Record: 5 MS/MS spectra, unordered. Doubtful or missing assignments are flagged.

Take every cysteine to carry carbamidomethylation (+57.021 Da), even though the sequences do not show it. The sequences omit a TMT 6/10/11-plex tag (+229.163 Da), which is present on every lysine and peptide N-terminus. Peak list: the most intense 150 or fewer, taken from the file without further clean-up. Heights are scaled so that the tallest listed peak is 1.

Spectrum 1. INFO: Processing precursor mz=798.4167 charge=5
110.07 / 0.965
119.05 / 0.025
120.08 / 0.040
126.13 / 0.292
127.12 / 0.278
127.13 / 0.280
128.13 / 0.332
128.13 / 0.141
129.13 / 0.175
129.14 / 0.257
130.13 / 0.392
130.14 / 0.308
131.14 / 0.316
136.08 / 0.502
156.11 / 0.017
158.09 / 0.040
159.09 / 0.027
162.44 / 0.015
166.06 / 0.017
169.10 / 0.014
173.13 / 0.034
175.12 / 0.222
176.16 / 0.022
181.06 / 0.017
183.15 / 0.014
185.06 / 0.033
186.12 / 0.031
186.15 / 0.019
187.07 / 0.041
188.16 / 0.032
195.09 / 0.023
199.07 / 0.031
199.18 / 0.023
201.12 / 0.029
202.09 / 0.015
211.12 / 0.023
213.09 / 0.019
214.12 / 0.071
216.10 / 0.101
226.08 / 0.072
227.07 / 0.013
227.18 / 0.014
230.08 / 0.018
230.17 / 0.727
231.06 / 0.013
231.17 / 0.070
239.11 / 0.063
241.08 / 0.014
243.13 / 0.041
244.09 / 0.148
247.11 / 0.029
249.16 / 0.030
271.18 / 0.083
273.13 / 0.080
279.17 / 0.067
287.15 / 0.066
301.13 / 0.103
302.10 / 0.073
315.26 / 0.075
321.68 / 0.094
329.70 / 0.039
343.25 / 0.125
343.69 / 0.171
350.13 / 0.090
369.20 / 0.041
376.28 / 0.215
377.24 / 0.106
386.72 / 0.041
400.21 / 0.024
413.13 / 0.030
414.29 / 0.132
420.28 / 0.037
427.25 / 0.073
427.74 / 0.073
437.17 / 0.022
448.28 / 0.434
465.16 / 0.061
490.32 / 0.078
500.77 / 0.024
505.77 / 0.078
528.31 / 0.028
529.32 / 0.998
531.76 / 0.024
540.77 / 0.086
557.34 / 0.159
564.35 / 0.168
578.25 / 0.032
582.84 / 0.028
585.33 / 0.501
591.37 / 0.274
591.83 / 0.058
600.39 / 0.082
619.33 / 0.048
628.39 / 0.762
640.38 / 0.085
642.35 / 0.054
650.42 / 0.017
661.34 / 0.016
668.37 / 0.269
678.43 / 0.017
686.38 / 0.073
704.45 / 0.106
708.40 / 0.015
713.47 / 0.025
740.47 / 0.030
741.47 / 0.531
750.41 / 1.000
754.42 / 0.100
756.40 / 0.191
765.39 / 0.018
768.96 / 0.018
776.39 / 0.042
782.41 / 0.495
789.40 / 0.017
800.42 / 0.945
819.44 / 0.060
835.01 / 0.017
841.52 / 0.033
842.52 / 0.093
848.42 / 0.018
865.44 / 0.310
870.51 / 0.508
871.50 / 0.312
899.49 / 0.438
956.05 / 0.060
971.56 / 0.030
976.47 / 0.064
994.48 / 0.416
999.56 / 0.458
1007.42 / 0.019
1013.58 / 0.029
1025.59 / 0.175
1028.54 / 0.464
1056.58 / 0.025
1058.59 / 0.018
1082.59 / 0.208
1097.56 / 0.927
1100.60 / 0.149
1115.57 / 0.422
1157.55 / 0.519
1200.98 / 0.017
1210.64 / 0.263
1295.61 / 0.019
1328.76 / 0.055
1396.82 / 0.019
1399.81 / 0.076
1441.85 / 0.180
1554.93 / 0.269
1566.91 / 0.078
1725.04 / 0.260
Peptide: FAHTNVESLVNEYDDNGEGIILFRPSHLTNK
Assignment confidence: 0.99
Fragment matches:
y1: 376.28
y2: 490.32
y3: 591.37
y4: 704.45
y5: 841.52
y7: 1025.59
y9: 1328.76
y10: 1441.85
y11: 1554.93
y13: 1725.04
y15^2: 956.05
b1: 377.24
b2: 448.28
b3: 585.33
b4: 686.38
b4^2: 343.69
b5: 800.42
b6: 899.49
b7: 1028.54
b8: 1115.57
y8-NH3^2: 582.84
y11-H2O^2: 768.96
b4-H2O: 668.37
b5-H2O: 782.41
b7-H2O^2: 505.77
b8-H2O: 1097.56
b9-H2O: 1210.64
a2: 420.28
a3: 557.34
a6: 871.50
SL-CO internal: 173.13
NV-CO internal: 186.12
GE internal: 187.07
II-CO internal: 199.18
SL internal: 201.12
HT-CO internal: 211.12
NV internal: 214.12
TN internal: 216.10
NE-H2O internal: 226.08
II internal: 227.18
DN internal: 230.08
DD internal: 231.06
HT internal: 239.11
NE internal: 244.09
immonium H: 110.07
immonium F: 120.08
immonium Y: 136.08
intact tag: 230.17
reporter ion: 126.13
reporter ion: 127.12
reporter ion: 127.13
reporter ion: 128.13
reporter ion: 128.13
reporter ion: 129.13
reporter ion: 129.14
reporter ion: 130.13
reporter ion: 130.14
reporter ion: 131.14
intact tag isotope: 231.17

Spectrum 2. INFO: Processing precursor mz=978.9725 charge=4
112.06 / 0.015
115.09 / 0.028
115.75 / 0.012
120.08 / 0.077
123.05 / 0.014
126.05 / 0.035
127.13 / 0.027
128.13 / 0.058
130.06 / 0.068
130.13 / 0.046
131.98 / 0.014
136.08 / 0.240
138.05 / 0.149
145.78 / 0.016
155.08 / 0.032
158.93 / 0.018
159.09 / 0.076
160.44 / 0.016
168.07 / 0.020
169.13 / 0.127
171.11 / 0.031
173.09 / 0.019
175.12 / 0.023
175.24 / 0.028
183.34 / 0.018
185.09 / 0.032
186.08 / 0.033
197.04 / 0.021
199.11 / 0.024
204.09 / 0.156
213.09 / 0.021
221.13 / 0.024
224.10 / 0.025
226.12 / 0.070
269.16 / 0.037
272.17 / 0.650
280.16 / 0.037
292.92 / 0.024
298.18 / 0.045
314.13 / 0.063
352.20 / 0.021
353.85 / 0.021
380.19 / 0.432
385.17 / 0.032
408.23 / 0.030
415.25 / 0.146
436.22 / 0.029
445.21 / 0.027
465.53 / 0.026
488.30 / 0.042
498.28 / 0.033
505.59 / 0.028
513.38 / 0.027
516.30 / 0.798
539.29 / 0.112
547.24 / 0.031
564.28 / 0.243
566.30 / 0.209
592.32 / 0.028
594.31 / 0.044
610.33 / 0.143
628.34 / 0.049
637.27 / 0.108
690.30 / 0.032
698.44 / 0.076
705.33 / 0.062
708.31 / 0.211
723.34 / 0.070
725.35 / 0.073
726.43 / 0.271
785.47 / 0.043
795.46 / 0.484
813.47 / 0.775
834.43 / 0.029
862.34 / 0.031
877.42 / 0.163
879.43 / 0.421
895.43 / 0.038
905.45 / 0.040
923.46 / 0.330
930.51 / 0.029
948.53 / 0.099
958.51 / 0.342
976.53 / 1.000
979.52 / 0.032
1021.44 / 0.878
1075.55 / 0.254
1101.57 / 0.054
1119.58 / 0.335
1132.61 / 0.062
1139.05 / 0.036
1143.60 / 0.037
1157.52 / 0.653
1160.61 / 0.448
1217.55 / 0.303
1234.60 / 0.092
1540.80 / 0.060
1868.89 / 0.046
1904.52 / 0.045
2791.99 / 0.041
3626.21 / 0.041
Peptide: GGATPLSYPSPGPQPPGPSWTATFDPVPTDAPTS(ph)PR
Assignment confidence: 0.80
Close rivals: GGATPLSYPSPGPQPPGPSWTATFDPVPTDAPT(ph)SPR (0.10)
These differ only in where the modification sits.
Fragment matches, assuming the first:
y1: 175.12
y2: 272.17
y5: 637.27
y6: 708.31
y9: 1021.44
y11: 1217.55
b3: 415.25
b4: 516.30
b6: 726.43
b7: 813.47
b8: 976.53
b10: 1160.61
y5-H3PO4: 539.29
y6-H3PO4: 610.33
y6-H2O: 690.30
y7-H3PO4: 725.35
y9-H3PO4: 923.46
y11-H3PO4: 1119.58
y12-H3PO4: 1234.60
b4-H2O: 498.28
b7-H2O: 795.46
b8-H2O: 958.51
a4: 488.30
a6: 698.44
a7: 785.47
a8: 948.53
a10: 1132.61
PG internal: 155.08
TP-CO internal: 171.11
AT internal: 173.09
PS internal: 185.09
TP internal: 199.11
DP internal: 213.09
PQ internal: 226.12
PLS-H2O internal: 280.16
PLS internal: 298.18
PTD internal: 314.13
PGPQ internal: 380.19
PTDA internal: 385.17
PSPGP internal: 436.22
PSPGPQ internal: 564.28
immonium F: 120.08
immonium Y: 136.08
immonium W: 159.09
reporter ion: 127.13
reporter ion: 128.13
reporter ion: 130.13

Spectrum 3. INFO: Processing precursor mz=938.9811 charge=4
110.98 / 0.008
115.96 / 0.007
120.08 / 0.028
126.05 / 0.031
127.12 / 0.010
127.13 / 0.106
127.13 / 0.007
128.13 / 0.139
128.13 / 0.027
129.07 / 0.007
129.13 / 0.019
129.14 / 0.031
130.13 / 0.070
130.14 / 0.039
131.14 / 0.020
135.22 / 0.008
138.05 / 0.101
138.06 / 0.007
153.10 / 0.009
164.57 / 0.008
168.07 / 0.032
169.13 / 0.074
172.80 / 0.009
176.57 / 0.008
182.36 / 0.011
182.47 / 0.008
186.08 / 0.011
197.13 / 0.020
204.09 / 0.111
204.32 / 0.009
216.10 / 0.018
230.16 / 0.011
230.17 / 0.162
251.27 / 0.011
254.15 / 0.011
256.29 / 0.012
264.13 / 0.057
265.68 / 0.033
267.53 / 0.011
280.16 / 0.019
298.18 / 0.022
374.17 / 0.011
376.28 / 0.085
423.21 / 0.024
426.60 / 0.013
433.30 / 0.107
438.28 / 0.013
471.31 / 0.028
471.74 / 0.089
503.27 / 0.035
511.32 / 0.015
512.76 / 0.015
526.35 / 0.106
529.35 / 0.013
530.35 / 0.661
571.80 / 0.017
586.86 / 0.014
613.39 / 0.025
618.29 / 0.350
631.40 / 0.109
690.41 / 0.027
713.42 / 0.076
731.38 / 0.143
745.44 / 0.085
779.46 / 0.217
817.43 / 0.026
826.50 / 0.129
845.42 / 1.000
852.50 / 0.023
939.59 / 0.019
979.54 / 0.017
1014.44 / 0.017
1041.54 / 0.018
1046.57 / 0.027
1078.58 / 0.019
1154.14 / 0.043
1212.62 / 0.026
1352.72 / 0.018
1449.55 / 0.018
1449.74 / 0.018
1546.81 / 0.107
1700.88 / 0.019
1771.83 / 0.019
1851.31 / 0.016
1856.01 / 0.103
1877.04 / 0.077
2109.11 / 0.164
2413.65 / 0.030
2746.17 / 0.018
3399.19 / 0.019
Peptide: GTDDLNPVTSTPAKPS(ph)SPPPEFSFNTPGK
Assignment confidence: 0.55
Close rivals: GTDDLNPVTSTPAKPSS(ph)PPPEFSFNTPGK (0.30); GTDDLNPVTST(ph)PAKPSSPPPEFSFNTPGK (0.10)
These differ only in where the modification sits.
Fragment matches, assuming the first:
y1: 376.28
y2: 433.30
y3: 530.35
y3^2: 265.68
y4: 631.40
y5: 745.44
y7: 979.54
y10: 1352.72
y11: 1449.74
y12: 1546.81
y13^2: 817.43
b3: 503.27
b4: 618.29
b5: 731.38
b6: 845.42
b8: 1041.54
b14: 1856.01
y4-H2O: 613.39
b17-H3PO4: 2109.11
PV-CO internal: 169.13
PV internal: 197.13
NT internal: 216.10
PVT-H2O internal: 280.16
PVT internal: 298.18
PEF internal: 374.17
PAK internal: 526.35
immonium F: 120.08
intact tag: 230.17
reporter ion: 127.12
reporter ion: 127.13
reporter ion: 127.13
reporter ion: 128.13
reporter ion: 128.13
reporter ion: 129.13
reporter ion: 129.14
reporter ion: 130.13
reporter ion: 130.14
reporter ion: 131.14

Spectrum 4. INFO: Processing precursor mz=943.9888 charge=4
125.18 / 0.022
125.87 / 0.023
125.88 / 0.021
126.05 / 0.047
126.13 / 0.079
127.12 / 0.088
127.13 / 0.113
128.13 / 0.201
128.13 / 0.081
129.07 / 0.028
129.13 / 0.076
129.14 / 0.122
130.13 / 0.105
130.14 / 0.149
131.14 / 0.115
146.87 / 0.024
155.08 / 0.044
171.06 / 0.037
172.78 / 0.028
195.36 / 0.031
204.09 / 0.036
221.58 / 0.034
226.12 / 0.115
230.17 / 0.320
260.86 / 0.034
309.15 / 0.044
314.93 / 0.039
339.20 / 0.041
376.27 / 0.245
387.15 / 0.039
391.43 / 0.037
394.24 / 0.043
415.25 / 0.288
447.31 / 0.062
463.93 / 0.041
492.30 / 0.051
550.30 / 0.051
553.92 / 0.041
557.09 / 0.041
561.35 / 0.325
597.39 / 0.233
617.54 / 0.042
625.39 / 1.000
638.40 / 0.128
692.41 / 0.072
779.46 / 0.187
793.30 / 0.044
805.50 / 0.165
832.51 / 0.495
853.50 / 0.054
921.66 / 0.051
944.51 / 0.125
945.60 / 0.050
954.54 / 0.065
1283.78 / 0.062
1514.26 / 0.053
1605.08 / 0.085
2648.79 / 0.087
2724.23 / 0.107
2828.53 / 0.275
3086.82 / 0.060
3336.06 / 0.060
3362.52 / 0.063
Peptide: GGAPLPGPGLQGEEEQGEGDQQEPQLLGTINAK
Assignment confidence: 0.90
Fragment matches:
y1: 376.27
y2: 447.31
y3: 561.35
y6: 832.51
y10: 1283.78
b3: 415.25
b5: 625.39
b7: 779.46
a5: 597.39
GA internal: 129.07
PG internal: 155.08
PQ internal: 226.12
PGPG internal: 309.15
EEQ internal: 387.15
PGPGLQ internal: 550.30
intact tag: 230.17
reporter ion: 126.13
reporter ion: 127.12
reporter ion: 127.13
reporter ion: 128.13
reporter ion: 128.13
reporter ion: 129.13
reporter ion: 129.14
reporter ion: 130.13
reporter ion: 130.14
reporter ion: 131.14

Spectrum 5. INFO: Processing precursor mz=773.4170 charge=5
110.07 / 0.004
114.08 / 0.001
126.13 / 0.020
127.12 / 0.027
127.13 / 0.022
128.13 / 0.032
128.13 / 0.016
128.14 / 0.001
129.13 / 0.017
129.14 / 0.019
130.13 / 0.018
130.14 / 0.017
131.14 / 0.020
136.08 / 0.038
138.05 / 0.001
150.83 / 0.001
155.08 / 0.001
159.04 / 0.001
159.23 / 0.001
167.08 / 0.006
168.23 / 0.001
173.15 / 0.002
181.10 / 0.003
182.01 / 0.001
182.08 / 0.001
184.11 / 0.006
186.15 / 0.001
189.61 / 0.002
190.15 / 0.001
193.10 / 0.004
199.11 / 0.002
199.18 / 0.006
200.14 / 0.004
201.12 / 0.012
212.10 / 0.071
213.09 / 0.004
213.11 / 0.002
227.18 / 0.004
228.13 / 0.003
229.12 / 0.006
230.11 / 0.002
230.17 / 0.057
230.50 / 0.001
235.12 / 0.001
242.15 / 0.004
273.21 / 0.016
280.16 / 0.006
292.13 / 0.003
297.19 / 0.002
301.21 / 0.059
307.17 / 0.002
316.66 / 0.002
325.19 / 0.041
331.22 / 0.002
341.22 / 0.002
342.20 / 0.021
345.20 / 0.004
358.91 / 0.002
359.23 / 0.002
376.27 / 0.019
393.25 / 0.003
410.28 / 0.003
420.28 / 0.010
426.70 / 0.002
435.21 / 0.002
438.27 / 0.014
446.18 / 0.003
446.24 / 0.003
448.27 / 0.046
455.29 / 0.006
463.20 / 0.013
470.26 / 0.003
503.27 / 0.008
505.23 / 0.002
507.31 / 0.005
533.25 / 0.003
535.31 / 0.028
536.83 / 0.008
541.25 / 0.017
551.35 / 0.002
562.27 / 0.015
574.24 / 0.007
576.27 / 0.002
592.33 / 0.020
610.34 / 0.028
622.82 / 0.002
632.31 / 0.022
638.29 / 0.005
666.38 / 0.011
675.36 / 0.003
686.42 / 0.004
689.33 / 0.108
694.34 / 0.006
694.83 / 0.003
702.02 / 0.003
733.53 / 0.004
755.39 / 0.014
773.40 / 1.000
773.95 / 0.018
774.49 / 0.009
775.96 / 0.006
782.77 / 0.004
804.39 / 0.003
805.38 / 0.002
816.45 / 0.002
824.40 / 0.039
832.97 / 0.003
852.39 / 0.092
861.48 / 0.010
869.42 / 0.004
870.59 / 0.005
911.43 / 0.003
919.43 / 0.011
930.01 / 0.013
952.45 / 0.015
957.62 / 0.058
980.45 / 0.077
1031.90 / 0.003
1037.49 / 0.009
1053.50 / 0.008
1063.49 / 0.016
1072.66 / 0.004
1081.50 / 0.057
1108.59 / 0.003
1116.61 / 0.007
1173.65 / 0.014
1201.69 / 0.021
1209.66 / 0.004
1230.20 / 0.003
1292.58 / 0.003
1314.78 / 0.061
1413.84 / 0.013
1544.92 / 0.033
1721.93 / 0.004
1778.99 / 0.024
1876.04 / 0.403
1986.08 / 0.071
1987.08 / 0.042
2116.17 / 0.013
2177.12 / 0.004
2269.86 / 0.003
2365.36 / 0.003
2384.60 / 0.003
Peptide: DTGEGYQTPNIILDIQPGGNHVIEDSHKK
Assignment confidence: 0.99
Fragment matches:
y1: 376.27
y2: 733.53
y3: 870.59
y4: 957.62
y5: 1072.66
y5^2: 536.83
y6: 1201.69
y7: 1314.78
y8: 1413.84
y9^2: 775.96
y10^2: 832.97
y11^2: 861.48
y12: 1778.99
y13: 1876.04
y16^2: 1116.61
b1: 345.20
b2: 446.24
b3: 503.27
b4: 632.31
b5: 689.33
b6: 852.39
b7: 980.45
b8: 1081.50
y13-NH3^2: 930.01
y14-H2O: 1986.08
b8-H2O: 1063.49
a6: 824.40
a7: 952.45
a8: 1053.50
PG internal: 155.08
TP-H2O internal: 181.10
PN-CO internal: 184.11
TP internal: 199.11
II-CO internal: 199.18
NI-CO internal: 200.14
LD-CO internal: 201.12
PN internal: 212.10
II internal: 227.18
NI internal: 228.13
LD internal: 229.12
QT internal: 230.11
IQ internal: 242.15
YQ internal: 292.13
PNI internal: 325.19
NII internal: 341.22
ILD internal: 342.20
PNII internal: 438.27
IILD internal: 455.29
PGGNH internal: 463.20
LDIQ internal: 470.26
PNIIL internal: 551.35
PGGNHV internal: 562.27
PNIILD internal: 666.38
immonium H: 110.07
immonium Y: 136.08
intact tag: 230.17
reporter ion: 126.13
reporter ion: 127.12
reporter ion: 127.13
reporter ion: 128.13
reporter ion: 128.13
reporter ion: 128.14
reporter ion: 129.13
reporter ion: 129.14
reporter ion: 130.13
reporter ion: 130.14
reporter ion: 131.14
PN internal isotope: 213.11
y14-H2O isotope: 1987.08

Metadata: Sample organism: Homo sapiens. Protease for the digest: trypsin. Recorded on Q Exactive. Fragments with a clear isotope pattern were recalculated as singly charged ions.